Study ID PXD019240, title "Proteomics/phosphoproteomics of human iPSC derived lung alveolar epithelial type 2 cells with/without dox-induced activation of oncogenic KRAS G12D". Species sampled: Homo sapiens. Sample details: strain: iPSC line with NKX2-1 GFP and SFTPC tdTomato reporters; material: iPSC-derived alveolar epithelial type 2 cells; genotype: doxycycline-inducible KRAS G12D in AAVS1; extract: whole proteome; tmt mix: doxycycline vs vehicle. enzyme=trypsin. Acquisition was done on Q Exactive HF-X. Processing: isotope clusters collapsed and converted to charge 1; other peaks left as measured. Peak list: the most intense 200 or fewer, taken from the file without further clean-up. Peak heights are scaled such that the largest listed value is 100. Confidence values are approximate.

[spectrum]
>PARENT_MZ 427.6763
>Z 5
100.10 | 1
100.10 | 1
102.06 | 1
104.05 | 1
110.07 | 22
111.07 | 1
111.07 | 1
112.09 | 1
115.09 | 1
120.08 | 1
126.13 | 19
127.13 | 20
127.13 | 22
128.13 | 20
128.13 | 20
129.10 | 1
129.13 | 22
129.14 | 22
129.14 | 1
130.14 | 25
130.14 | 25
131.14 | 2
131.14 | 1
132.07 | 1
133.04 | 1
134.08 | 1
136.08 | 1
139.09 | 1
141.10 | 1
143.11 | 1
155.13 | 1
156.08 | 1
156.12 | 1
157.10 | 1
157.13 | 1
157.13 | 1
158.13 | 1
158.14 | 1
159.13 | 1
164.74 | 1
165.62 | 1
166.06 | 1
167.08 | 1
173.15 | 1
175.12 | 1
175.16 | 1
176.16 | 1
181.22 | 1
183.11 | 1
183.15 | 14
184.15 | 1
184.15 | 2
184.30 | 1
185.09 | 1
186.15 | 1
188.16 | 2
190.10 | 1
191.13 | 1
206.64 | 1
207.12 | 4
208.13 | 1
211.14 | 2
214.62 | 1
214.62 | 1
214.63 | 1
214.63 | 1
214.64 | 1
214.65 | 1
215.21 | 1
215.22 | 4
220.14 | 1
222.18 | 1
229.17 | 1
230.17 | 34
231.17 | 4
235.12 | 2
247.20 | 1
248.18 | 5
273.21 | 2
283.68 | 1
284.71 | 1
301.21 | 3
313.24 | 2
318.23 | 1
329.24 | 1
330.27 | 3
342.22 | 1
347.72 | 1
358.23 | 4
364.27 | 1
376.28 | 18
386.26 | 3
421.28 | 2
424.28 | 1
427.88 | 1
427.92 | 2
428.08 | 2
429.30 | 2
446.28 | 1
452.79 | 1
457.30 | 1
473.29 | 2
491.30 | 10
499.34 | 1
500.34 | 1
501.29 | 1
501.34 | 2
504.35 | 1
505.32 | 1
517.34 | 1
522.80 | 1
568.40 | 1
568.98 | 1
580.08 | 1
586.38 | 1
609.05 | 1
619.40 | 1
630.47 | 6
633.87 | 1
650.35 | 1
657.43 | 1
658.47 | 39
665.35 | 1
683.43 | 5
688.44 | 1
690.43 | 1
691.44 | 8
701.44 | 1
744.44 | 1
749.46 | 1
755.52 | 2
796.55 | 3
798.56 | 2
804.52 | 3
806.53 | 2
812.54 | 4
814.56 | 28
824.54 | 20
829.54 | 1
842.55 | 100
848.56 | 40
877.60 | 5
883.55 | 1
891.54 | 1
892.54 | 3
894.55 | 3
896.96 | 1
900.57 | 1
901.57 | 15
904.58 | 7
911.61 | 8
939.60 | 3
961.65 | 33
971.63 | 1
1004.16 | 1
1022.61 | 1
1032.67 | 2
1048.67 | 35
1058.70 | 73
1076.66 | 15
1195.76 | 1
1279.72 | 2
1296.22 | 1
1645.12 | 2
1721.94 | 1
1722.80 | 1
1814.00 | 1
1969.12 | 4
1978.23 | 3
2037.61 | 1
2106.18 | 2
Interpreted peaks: {"376.28": "y1", "491.30": "y2", "848.56": "y3", "961.65": "y4", "1058.70": "y5", "1195.76": "y6", "301.21": "b1", "658.47": "b2", "755.52": "b3", "842.55": "b4", "939.60": "b5", "1076.66": "b6", "473.29": "y2-H2O", "824.54": "b4-H2O", "273.21": "a1", "630.47": "a2", "814.56": "a4", "911.61": "a5", "1048.67": "a6", "157.10": "int(PS-CO)", "167.08": "int(PS-H2O)", "183.15": "int(PI-CO)", "185.09": "int(PS)", "207.12": "int(PH-CO)", "211.14": "int(PI)", "235.12": "int(PH)", "568.40": "int(PIK(tmt))", "586.38": "int(IK(tmt)D)", "683.43": "int(PIK(tmt)D)", "110.07": "immonium H", "230.17": "intact tag", "126.13": "tag reporter", "127.13": "tag reporter", "127.13": "tag reporter", "128.13": "tag reporter", "128.13": "tag reporter", "129.13": "tag reporter", "129.14": "tag reporter", "129.14": "tag reporter", "130.14": "tag reporter", "130.14": "tag reporter", "131.14": "tag reporter", "131.14": "tag reporter", "111.07": "immonium H isotope", "184.15": "int(PI-CO) isotope", "208.13": "int(PH-CO) isotope", "231.17": "intact tag isotope"}
Putative peptide: (tmt)-AK(tmt)PSPHPIK(tmt)DK(tmt) - 99%
Modified residues: a TMT 6/10/11-plex tag on the N-terminus, a TMT 6/10/11-plex tag on K2, a TMT 6/10/11-plex tag on K9 and a TMT 6/10/11-plex tag on K11; Molecular formula: C87[13C]16H172N20[15N]4O23; Monoisotopic mass: 2133.3445 Da; Precursor mass error: +0.3 ppm; Bond coverage: 10 of 10; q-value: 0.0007; Taxon: Homo sapiens; Measured neutral mass: 2133.345 Da; Stretches of unproven order: none